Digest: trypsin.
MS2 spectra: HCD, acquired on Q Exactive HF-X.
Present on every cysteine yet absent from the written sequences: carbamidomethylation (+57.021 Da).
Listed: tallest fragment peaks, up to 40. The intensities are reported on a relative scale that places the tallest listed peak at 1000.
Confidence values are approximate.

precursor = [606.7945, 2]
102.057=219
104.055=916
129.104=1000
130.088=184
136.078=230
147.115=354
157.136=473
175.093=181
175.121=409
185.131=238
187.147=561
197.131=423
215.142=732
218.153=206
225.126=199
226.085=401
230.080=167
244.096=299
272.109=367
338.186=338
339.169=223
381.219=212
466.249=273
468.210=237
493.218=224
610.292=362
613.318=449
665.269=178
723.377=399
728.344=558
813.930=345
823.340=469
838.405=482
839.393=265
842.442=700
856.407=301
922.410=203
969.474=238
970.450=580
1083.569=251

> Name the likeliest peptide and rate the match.
ELNQDFQYR
ID confidence: very strong, 99%
Next best: none close

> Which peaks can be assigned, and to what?
215.142 (a2), 970.450 (y7), 728.344 (y5), 613.318 (y4), 175.121 (y1), 338.186 (y2), 856.407 (y6), 466.249 (y3), 468.210 (b4-NH3), 136.078 (Y immonium), 339.169 (b3-H2O), 102.057 (a1), 225.126 (b2-H2O)
Probably mixed in: ENMDLNDYAK/2 at m/z 606.77, with 147.115 (y1), 218.153 (y2), 244.096 (b2), 381.219 (y3), 610.292 (y5), 723.377 (y6), 838.405 (y7)